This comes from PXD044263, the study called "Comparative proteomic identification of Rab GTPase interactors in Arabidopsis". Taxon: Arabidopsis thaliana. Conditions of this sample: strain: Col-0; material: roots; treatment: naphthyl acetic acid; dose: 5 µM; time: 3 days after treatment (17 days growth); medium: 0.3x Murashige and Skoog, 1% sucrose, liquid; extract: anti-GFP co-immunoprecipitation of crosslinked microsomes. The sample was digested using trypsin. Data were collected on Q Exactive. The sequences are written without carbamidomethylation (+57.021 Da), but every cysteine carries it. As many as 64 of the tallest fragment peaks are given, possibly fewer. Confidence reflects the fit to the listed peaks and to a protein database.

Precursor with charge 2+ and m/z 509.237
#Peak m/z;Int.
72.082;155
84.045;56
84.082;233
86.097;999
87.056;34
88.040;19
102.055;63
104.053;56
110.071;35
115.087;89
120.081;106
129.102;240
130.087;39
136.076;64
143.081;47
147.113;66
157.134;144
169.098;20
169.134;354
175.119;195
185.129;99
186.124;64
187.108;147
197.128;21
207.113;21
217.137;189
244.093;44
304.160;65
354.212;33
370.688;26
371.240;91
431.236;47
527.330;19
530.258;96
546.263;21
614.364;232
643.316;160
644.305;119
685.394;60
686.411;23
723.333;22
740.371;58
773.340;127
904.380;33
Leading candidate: LMENPEER
Match probability: 0.99
Formula: C41H68N12O16S
Explained intensity: 42%
Precursor neutral mass: 1016.459 Da
Fragment assignments: 175.119 [y1], 304.160 [y2], 530.258 [y4], 644.305 [y5], 773.340 [y6], 904.380 [y7], 217.137 [a2], 84.045 [imm E-H2O], 86.097 [imm L/I], 87.056 [imm N], 102.055 [imm E], 104.053 [imm M]